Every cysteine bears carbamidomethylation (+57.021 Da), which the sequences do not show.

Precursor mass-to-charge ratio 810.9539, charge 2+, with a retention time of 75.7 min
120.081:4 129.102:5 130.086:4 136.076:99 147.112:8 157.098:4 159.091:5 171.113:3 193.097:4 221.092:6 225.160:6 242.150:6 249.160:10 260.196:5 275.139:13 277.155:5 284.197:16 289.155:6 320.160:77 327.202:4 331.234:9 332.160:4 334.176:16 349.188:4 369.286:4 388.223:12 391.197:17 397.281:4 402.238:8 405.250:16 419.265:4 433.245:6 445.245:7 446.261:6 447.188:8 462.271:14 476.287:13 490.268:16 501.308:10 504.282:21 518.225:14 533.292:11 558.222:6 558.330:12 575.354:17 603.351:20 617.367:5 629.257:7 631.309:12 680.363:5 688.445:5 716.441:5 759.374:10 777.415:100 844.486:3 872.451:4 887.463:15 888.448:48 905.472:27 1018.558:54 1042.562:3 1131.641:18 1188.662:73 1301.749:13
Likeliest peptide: VGYLGLIQPFSDAIK, probability 99%
PTMs: none
Mass error: +0.6 ppm
Matched intensity: 83%
Source protein: NADH-ubiquinone oxidoreductase chain 1 (nad1, A0A3G1GS68)
Protein positions: 37-51
Protein's organism: Psylliodes chrysocephalus
Neutral mass: 1619.893 Da
Residues the ladder does not order: V1-G2
Peak labels: {"120.081": "immonium F", "129.102": "a2", "130.086": "y1-NH3", "136.076": "immonium Y", "147.112": "y1", "157.098": "b2", "171.113": "internal-LG", "193.097": "internal-GY-CO", "221.092": "internal-GY", "242.150": "internal-IQ", "249.160": "internal-YL-CO", "260.196": "y2", "277.155": "internal-YL", "284.197": "internal-LGL", "320.160": "b3", "331.234": "y3", "332.160": "internal-PFS", "334.176": "internal-GYL", "391.197": "internal-GYLG", "397.281": "internal-LGLI", "405.250": "a4", "433.245": "b4", "446.261": "y4", "447.188": "internal-PFSD", "462.271": "a5", "490.268": "b5", "518.225": "internal-PFSDA", "533.292": "y5", "575.354": "a6", "603.351": "b6", "631.309": "internal-PFSDAI", "680.363": "y6", "716.441": "b7", "777.415": "y7", "844.486": "b8", "887.463": "y8-H2O", "888.448": "y8-NH3", "905.472": "y8", "1018.558": "y9", "1131.641": "y10", "1188.662": "y11", "1301.749": "y12"}

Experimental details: The sample material stems from Psylliodes chrysocephalus. Experimental condition: material: whole body, adult females (pool of 4). The peptides result from digestion with trypsin. Precursors were fragmented using HCD; instrument: Q Exactive.